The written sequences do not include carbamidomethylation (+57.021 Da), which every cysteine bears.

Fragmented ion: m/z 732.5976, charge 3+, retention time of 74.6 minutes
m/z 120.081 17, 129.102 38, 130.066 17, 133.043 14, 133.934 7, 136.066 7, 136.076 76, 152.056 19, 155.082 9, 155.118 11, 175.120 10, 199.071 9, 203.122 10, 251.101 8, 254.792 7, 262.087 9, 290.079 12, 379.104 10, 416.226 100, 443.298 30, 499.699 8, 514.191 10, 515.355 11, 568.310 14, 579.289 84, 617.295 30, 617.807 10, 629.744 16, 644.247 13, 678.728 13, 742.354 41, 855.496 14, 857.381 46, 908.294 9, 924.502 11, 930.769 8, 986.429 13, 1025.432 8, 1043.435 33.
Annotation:
y1 +R 175.120
y4 +GPS 416.226
y5 +Y 579.289
y6 +Y 742.354
y7 +D 857.381
y8 +E 986.429
y9 +G 1043.435
b2 +CE 290.079
y9-H2O 1025.432
b5-H3PO4 644.247
b7-H3PO4 908.294
b11-H3PO4++ 678.728
a1 133.043
a2 262.087
GP internal 155.082
imm F 120.081
imm Y 136.076
Candidate: CEERS[+79.9663]PS[+79.9663]FGEDYYGPSR 99%
Precursor error: +0.2 ppm; Share of listed intensity explained: 62%; Protein: Dual specificity protein kinase CLK3 (CLK3, P49761); Residues: 72-88; Taxon: Homo sapiens; Neutral mass: 2194.771 Da; Residues the ladder does not order: C1-E2, E3-F8, G14-S16

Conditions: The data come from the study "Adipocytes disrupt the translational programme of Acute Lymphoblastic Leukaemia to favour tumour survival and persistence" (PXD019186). Organism: Homo sapiens. The sample: strain: Nalm-6; material: leukaemia cells isolated from co-culture; health: acute lymphoblastic leukaemia; medium: RPMI 1640 with 10% FBS; extract: phosphopeptides (TiO2 enrichment). The protease used was trypsin. Fragmentation was carried out by HCD, with Q Exactive as the instrument.